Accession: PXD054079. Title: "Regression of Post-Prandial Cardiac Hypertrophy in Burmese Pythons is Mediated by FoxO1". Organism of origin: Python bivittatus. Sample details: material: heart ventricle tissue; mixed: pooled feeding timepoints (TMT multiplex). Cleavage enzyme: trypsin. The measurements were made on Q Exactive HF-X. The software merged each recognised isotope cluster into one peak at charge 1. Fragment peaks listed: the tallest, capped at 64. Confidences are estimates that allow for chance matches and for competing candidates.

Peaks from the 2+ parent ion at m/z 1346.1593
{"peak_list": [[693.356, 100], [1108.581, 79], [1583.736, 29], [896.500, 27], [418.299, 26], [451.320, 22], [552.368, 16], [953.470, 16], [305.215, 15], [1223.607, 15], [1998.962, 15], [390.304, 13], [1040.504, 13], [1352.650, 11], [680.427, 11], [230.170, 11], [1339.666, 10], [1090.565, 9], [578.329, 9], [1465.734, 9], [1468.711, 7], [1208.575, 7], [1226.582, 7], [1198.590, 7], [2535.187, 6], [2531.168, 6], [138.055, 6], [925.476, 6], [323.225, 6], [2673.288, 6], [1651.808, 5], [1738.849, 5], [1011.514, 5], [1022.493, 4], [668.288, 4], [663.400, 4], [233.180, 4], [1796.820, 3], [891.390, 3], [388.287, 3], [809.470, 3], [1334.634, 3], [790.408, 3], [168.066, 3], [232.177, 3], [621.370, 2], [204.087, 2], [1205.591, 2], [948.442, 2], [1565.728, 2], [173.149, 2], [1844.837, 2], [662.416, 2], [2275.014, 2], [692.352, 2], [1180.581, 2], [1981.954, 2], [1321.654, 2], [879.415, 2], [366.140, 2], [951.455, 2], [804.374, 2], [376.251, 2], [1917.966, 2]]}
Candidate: (tmtpro)-IC(cam)DPYSWLEDPDSEQTK(tmtpro)
Match confidence: confident
Other possibilities: none in contention
Molecular formula: C106[13C]14H181N23[15N]4O40S | Monoisotopic mass: 2690.3031 Da | Mass error: +0.4 ppm | Intensity explained: 85% | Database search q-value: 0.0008 | Measured neutral mass: 2690.304 Da
Peak identities:
m/z 305.215: whole tag
m/z 390.304: a1
m/z 418.299: b1
m/z 451.320: y1
m/z 552.368: y2
m/z 578.329: b2
m/z 662.416: y3-H2O
m/z 663.400: y3-NH3
m/z 680.427: y3
m/z 693.356: b3
m/z 790.408: b4
m/z 809.470: y4
m/z 896.500: y5
m/z 925.476: a5
m/z 951.455: y13(2+)
m/z 953.470: b5
m/z 1022.493: b6-H2O
m/z 1040.504: b6
m/z 1090.565: y7-H2O
m/z 1108.581: y7
m/z 1198.590: a7
m/z 1205.591: y8-H2O
m/z 1208.575: b7-H2O
m/z 1223.607: y8
m/z 1226.582: b7
m/z 1321.654: b8-H2O
m/z 1334.634: y9-H2O
m/z 1339.666: b8
m/z 1352.650: y9
m/z 1465.734: y10
m/z 1468.711: b9
m/z 1565.728: b10-H2O
m/z 1583.736: b10
m/z 1651.808: y11
m/z 1738.849: y12
m/z 1998.962: y14